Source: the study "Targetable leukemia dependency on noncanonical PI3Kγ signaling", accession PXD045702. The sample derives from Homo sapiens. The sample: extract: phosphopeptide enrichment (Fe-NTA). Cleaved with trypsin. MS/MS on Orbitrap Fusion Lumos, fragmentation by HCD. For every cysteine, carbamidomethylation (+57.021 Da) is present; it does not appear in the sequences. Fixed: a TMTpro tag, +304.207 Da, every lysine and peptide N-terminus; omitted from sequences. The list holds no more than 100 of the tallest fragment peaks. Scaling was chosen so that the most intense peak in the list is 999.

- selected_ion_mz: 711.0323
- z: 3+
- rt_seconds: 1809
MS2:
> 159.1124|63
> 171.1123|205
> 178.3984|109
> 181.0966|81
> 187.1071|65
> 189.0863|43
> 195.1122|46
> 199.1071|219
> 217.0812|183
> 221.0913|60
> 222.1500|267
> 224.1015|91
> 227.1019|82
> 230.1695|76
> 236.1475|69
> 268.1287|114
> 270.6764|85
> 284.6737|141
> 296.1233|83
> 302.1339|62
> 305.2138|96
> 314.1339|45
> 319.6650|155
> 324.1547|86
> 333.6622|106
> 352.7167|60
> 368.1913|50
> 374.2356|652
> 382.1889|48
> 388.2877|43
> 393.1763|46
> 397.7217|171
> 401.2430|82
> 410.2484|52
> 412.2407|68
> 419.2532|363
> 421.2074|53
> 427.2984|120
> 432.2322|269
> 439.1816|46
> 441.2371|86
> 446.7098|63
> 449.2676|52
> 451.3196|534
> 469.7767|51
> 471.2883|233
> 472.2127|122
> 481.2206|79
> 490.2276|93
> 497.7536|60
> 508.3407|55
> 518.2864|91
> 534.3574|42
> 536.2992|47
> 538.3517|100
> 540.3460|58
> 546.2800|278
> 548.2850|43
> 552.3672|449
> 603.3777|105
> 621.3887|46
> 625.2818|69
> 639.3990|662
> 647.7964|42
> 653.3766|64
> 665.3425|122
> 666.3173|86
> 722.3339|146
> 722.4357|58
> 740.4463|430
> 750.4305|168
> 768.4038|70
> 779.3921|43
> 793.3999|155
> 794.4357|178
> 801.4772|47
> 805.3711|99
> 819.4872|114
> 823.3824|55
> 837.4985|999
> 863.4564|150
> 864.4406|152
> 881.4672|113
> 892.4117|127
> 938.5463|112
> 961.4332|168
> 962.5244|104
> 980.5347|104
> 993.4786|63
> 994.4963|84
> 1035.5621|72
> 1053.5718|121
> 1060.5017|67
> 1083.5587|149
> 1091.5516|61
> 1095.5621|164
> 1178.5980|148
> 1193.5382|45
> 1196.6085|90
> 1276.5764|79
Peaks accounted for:
- internal SV-CO, 159.1124
- internal TP-CO, 171.1123
- internal TP-H2O, 181.0966
- internal SV, 187.1071
- internal TS, 189.0863
- internal PP, 195.1122
- internal TP, 199.1071
- internal ES, 217.0812
- internal PE, 227.1019
- internal PES-H2O, 296.1233
- internal SVD, 302.1339
- intact tag, 305.2138
- internal PES, 314.1339
- internal PPE, 324.1547
- y5-H2O 2+, 410.2484
- y5 2+, 419.2532
- internal PPPE, 421.2074
- y1, 451.3196
- y6 2+, 469.7767
- b2-H3PO4, 471.2883
- b1, 472.2127
- y7-H2O 2+, 518.2864
- y2-H2O, 534.3574
- y2, 552.3672
- y3-H2O, 621.3887
- internal PPESVD, 625.2818
- y3, 639.3990
- b3, 666.3173
- y4-H2O, 722.4357
- y4, 740.4463
- b5-H3PO4, 794.4357
- y5-H2O, 819.4872
- y5, 837.4985
- b6-H3PO4, 881.4672
- b5, 892.4117
- y6, 938.5463
- b6-H2O, 961.4332
- b7-H3PO4, 980.5347
- y7-H2O, 1035.5621
- y7, 1053.5718
- b7-H2O, 1060.5017
- b8-H3PO4, 1095.5621
- b8, 1193.5382
- b9-H3PO4, 1196.6085
- b9-H2O, 1276.5764
Peptide: S[+79.9663]PPPESVDTPTSTK (almost certain)
Mods: phosphorylation on S1; Matched intensity: 55%; Cleavages seen: 10 of 13; Protein match: Proliferation marker protein Ki-67 (MKI67, P46013); Residues: 1131-1144; Species: Homo sapiens; Stretches of unproven order: P4-E5, S6-V7